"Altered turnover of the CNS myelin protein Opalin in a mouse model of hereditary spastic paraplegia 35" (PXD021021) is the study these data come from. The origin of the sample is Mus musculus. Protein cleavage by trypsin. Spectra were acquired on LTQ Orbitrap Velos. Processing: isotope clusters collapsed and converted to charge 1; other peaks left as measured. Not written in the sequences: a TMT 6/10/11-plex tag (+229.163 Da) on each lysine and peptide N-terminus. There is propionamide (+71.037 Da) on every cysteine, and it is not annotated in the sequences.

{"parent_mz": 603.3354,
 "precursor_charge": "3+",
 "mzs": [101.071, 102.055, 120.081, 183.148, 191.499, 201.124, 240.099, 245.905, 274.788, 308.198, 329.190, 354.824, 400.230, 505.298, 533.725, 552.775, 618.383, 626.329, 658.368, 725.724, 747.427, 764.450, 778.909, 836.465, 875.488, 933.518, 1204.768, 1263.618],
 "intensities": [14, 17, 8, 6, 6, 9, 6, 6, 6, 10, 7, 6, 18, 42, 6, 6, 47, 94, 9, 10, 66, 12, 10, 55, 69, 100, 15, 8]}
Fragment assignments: y3+ +PGR = 329.190; y4+ +A = 400.230; y6+ +PE = 626.329; y8+ +PL = 836.465; y9+ +P = 933.518; b3+ +AFG = 505.298; b4+ +L = 618.383; b5+ +E = 747.427; b6+ +Q = 875.488; internal-PPL = 308.198; imm Q = 101.071; imm E = 102.055; imm F = 120.081
Peptide matches:
1) AFGLEQPPLPEAPGR: 0.99
Formula: C80[13C]4H131N20[15N]O23
Calculated mass: 1806.9831 Da
Precursor error: +0.7 ppm
Share of listed intensity explained: 82%
Cleavages seen: 8 of 14
From protein: NMDA receptor synaptonuclear signaling and neuronal migration factor (Nsmf, Q99NF2)
Residues: 183-197
Measured neutral mass: 1806.984 Da
Order not shown by the fragments: A1-G3, P8-L9, P10-E11, P13-R15